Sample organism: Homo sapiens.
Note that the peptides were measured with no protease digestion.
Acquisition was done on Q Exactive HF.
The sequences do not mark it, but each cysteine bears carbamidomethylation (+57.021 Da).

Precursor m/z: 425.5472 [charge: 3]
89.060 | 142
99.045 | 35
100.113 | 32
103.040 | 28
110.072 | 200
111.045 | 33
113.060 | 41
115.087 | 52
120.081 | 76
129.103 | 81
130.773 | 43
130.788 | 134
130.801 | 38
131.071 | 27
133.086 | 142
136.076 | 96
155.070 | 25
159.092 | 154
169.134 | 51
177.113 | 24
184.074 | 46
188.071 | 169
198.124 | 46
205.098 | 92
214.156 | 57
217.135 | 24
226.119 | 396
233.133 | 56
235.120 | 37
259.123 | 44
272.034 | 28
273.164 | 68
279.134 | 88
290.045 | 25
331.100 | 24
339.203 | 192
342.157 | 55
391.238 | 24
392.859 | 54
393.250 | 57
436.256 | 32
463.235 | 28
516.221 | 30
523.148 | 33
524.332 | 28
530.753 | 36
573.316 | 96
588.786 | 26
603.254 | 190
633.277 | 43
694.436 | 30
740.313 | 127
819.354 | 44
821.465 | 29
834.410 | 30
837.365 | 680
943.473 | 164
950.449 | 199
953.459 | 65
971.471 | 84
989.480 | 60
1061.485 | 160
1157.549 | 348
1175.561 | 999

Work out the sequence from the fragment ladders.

Neutral precursor mass: 1273.620 Da, from m/z 425.5472 at charge 3+.

y ladder (C-terminus first), start = water + proton (19.018):
y1 205.098: +186.080 = W
y2 342.157: +137.059 = H
y4 516.221: +174.064 = a mass that would fit S + S
y5 603.254: +87.033 = S
y6 740.313: +137.059 = H
y7 837.365: +97.052 = P
y8 950.449: +113.084 = L/I
y10 1175.561: +225.112 = a gap that may be P + Q (this step gives no order)
End of the y ladder to MH+: 99.07 = V

Reading, N- to C-terminus: V[225.112]LPHS[174.064]HW (unresolved stretches are given as masses). Read L as L or I.

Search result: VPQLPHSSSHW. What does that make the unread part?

Gap 225.112 -> PQ (225.111)
Gap 174.064 -> SS (174.064)
Peptide mass: 1273.620 Da (calculated).

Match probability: 0.99
Assigned peaks: 110.072 imm(H) | 159.092 imm(W) | 169.134 a2 | 198.124 int(PQ-CO) | 205.098 y1 | 226.119 int(PQ) | 235.120 int(PH) | 339.203 int(PQL) | 342.157 y2 | 436.256 int(PQLP) | 516.221 y4 | 530.753 y9-H2O^2 | 573.316 int(PQLPH) | 603.254 y5 | 633.277 int(PHSSSH) | 740.313 y6 | 819.354 y7-H2O | 837.365 y7 | 950.449 y8 | 1061.485 y9-NH3 | 1157.549 y10-H2O | 1175.561 y10